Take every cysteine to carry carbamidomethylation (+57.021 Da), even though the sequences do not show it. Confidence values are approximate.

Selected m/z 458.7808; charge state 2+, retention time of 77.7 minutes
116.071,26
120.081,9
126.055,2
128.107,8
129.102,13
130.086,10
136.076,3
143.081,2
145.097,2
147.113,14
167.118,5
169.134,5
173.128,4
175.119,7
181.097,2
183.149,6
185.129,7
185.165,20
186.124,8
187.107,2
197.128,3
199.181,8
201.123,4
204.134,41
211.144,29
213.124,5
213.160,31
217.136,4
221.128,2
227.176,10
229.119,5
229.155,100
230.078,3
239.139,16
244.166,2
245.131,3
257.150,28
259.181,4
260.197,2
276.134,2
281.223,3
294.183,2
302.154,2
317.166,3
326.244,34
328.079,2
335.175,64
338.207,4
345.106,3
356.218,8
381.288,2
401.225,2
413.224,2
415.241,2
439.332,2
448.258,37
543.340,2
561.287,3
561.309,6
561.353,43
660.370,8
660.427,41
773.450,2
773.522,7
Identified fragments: y1 +K at 147.11, y2 +G at 204.13, y3 +M at 335.18, y4 +L at 448.26, b2 +[Acetyl]-TL at 257.15, b3 +V at 356.22, y1-H2O at 129.10, y1-NH3 at 130.09, y2-H2O at 186.12, y2-NH3 at 187.11, y3-H2O at 317.17, b2-H2O at 239.14, b3-H2O at 338.21, a1 at 116.07, a2 at 229.16, int LV-CO at 185.17, int LL-CO at 199.18, int LV at 213.16, int LM-CO at 217.14, int LL at 227.18, int LM at 245.13, int LMG at 302.15, int LVL at 326.24, int LLMG at 415.24
Candidate: [Acetyl]-TLVLLMGK (confidence 99%)
Modifications: acetylation on the N-terminus; Theoretical neutral mass: 915.5463 Da; Share of listed intensity explained: 66%; Neutral mass: 915.547 Da

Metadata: The sample was sourced from Homo sapiens. Proteins were cut into peptides with trypsin. How were the ions fragmented? By HCD.